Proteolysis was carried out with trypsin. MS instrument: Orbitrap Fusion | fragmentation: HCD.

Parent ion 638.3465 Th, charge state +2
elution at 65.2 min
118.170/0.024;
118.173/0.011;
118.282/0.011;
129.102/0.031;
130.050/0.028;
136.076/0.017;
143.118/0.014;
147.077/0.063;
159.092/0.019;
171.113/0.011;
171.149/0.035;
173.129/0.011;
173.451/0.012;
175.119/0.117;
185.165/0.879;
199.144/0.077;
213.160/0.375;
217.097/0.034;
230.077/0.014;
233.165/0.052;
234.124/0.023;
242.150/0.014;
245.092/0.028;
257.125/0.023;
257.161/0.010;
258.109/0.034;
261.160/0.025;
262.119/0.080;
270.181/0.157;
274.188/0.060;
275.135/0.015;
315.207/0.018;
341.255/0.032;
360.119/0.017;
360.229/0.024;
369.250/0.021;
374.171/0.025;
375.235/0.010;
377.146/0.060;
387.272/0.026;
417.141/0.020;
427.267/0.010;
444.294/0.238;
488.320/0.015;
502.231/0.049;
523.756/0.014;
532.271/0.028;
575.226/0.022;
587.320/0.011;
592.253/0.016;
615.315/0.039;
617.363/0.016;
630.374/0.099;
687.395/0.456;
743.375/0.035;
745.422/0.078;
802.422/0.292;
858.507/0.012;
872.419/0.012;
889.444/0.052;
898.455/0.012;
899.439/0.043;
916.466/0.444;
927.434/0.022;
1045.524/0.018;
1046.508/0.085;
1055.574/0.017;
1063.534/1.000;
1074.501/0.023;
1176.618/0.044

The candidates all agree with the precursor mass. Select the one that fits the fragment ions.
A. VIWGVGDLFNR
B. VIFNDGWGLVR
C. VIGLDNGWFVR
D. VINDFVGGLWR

Candidate B, VIFNDGWGLVR. Ion types: b and y; matched: 5 for A, 13 for B, 7 for C and 7 for D.

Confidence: 99%
Explained peaks: 143.118 [internal GL-CO] | 159.092 [imm W] | 171.113 [internal GL] | 175.119 [y1] | 185.165 [a2] | 213.160 [b2] | 230.077 [internal ND] | 233.165 [internal IF-CO] | 234.124 [internal FN-CO] | 257.161 [y2-NH3] | 261.160 [internal IF] | 262.119 [internal FN] | 270.181 [internal GLV] | 274.188 [y2] | 360.229 [b3] | 377.146 [internal FND] | 387.272 [y3] | 427.267 [y4-NH3] | 444.294 [y4] | 523.756 [y9-NH3++] | 532.271 [y9++] | 630.374 [y5] | 687.395 [y6] | 802.422 [y7] | 898.455 [y8-H2O] | 899.439 [y8-NH3] | 916.466 [y8] | 1045.524 [y9-H2O] | 1046.508 [y9-NH3] | 1063.534 [y9] | 1176.618 [y10]